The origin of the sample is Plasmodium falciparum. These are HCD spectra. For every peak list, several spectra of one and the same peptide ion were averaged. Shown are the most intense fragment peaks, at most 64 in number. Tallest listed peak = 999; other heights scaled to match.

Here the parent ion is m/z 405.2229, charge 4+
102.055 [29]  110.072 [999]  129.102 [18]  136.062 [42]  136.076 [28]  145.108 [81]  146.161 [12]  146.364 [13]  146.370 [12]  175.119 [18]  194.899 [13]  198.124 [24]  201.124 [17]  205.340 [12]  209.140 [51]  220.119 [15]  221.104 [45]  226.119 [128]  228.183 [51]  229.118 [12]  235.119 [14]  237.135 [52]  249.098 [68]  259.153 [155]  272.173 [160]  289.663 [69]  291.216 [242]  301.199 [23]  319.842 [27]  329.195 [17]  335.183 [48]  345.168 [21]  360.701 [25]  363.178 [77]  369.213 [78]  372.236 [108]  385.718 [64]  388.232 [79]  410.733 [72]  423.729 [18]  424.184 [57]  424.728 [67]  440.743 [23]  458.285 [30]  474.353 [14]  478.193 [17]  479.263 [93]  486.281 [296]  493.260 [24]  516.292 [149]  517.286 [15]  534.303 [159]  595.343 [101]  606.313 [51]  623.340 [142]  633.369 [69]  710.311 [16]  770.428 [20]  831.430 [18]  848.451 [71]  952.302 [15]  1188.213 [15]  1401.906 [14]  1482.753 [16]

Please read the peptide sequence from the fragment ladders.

Precursor: m/z 405.2229; charge: 4+; neutral mass: 1616.862 Da.

The y-ion series, read from the C-terminus, with a start of 19.018 (water plus a proton):
y1 291.216: +272.198 = K(+144.10)
y3 534.303: +243.087 = maybe D + Q, or E + N, or G + W; order not shown
y4 633.369: +99.066 = V
y5 770.428: +137.059 = H
Whole peptide (MH+) minus the last y ion: 847.44 = a gap, left open

b ladder, starting at 1.007 for a proton, read from the N-terminus:
b1 259.153: +258.146 = N with the terminal +144.10
b2 372.236: +113.083 = L/I
b3 486.281: +114.045 = N
b4 623.340: +137.059 = H
b6 848.451: +225.111 = maybe P + Q; order not shown

That gives [+144.1021]-NLNH[gap 225.111]HV[gap 243.087]K[+144.1021]; these steps do not settle the rest. Each L may be isoleucine.

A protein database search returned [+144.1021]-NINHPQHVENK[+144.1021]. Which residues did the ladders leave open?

The gap of 225.111 is PQ, calculated 225.111.
The gap of 243.087 is EN, calculated 243.086.
Total: 1616.863 Da calculated, 1616.862 Da from the precursor.

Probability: 0.99
Matched peaks:
m/z 110.072: Imm-H
m/z 486.281: b(3)
m/z 291.216: y(1)
m/z 534.303: y(3)
m/z 259.153: b(1)
m/z 516.292: y(3)-H2O
m/z 623.340: b(4)
m/z 226.119: int(PQ)
m/z 372.236: b(2)
m/z 595.343: a(4)
m/z 145.108: whole tag
m/z 388.232: y(2)-NH3
m/z 363.178: int(HPQ)
m/z 848.451: b(6)
m/z 633.369: y(4)
m/z 424.728: b(6)^2+
m/z 385.718: y(5)^2+
m/z 237.135: int(HV)
m/z 209.140: int(HV-CO)
m/z 606.313: b(4)-NH3
m/z 458.285: a(3)
m/z 102.055: Imm-E
m/z 360.701: b(5)^2+
m/z 198.124: int(PQ-CO)
m/z 493.260: b(7)^2+
m/z 440.743: y(6)-H2O^2+
m/z 770.428: y(5)
m/z 831.430: b(6)-NH3
m/z 201.124: int(VE-CO)
m/z 235.119: int(HP)
m/z 229.118: int(VE)